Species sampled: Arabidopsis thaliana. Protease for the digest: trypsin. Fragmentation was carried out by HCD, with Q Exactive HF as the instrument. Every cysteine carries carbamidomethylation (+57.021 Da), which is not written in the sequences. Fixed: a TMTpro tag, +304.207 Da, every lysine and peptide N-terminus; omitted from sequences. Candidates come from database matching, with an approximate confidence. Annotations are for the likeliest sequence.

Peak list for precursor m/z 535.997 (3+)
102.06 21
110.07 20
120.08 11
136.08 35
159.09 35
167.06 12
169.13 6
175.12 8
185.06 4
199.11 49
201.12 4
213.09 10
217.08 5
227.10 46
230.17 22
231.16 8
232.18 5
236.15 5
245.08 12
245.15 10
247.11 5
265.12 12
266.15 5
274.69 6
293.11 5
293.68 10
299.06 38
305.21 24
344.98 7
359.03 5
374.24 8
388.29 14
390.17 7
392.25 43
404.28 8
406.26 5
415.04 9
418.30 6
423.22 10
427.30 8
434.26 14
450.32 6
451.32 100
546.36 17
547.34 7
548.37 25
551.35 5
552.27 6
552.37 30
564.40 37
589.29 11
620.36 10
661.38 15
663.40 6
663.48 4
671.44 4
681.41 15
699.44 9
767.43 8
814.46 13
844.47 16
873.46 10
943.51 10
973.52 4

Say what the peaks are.
451.32,y1+ +K
564.40,y2+ +I
663.48,y3+ +V
392.25,b1+ +S
699.44,b4+ +PPI
814.46,b5+ +D
943.51,b6+ +E
671.44,a4+
423.22,int PPID
552.27,int PPIDE
102.06,imm E
305.21,tag ion

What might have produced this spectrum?
  SPPIDEVIK	0.99

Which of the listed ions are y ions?
y1, y2 and y3.